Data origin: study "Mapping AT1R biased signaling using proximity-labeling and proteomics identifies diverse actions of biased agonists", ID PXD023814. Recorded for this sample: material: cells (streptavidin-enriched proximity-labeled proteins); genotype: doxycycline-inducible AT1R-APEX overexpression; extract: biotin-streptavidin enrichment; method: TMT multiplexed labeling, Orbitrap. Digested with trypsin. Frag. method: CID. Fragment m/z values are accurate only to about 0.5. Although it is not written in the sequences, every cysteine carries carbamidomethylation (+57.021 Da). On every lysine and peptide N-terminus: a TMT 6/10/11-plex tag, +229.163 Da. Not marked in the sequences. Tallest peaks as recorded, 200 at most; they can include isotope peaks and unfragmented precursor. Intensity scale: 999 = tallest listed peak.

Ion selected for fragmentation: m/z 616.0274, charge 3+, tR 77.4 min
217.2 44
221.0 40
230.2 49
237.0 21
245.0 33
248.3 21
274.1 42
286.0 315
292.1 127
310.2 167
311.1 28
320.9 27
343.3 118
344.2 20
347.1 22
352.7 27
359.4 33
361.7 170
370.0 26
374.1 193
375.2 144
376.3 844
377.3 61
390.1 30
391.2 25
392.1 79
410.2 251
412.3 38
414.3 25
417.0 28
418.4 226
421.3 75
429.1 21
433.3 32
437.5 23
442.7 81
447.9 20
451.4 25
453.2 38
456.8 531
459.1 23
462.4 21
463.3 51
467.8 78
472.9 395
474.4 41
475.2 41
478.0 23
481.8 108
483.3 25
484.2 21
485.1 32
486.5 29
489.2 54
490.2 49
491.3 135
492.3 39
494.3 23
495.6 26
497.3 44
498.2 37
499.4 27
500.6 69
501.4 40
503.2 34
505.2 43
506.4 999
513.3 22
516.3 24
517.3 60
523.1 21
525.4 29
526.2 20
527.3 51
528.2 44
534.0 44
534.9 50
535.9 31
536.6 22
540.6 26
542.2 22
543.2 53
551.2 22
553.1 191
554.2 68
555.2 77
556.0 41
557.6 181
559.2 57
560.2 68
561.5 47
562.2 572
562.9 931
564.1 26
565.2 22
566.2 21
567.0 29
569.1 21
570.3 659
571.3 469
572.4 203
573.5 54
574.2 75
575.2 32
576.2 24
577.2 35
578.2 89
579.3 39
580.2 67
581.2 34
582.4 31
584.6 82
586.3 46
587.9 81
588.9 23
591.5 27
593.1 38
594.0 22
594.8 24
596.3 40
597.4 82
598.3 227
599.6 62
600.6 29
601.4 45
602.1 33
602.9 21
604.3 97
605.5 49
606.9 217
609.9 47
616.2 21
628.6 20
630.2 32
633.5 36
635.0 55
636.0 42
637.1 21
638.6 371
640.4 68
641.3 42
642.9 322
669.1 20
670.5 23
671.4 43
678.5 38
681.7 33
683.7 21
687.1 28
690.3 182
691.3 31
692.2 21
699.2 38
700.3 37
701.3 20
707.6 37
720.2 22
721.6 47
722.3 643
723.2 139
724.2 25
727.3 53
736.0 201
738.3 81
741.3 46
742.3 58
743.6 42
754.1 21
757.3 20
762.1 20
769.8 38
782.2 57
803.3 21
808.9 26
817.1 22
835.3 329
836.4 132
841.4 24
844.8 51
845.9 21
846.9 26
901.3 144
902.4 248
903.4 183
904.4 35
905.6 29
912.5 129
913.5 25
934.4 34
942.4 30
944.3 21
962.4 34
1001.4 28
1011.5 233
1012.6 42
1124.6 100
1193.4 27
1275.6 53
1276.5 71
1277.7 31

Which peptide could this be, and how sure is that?
LPLSSNAVLCWK
How sure: high, 99%
Competing matches: none in contention

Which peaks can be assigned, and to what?
m/z 376.3: y1
m/z 562.2: y2
m/z 722.3: y3
m/z 361.7: y3 2+
m/z 835.3: y4
m/z 418.4: y4 2+
m/z 934.4: y5
m/z 604.3: y8 2+
m/z 343.3: b1
m/z 553.1: b3
m/z 841.4: b6
m/z 912.5: b7
m/z 456.8: b7 2+
m/z 1011.5: b8
m/z 506.4: b8 2+
m/z 1124.6: b9
m/z 562.9: b9 2+
m/z 642.9: b10 2+
m/z 736.0: b11 2+
m/z 377.3: y1 isotope
m/z 554.2: b3 isotope
m/z 723.2: y3 isotope
m/z 836.4: y4 isotope
m/z 913.5: b7 isotope
m/z 1012.6: b8 isotope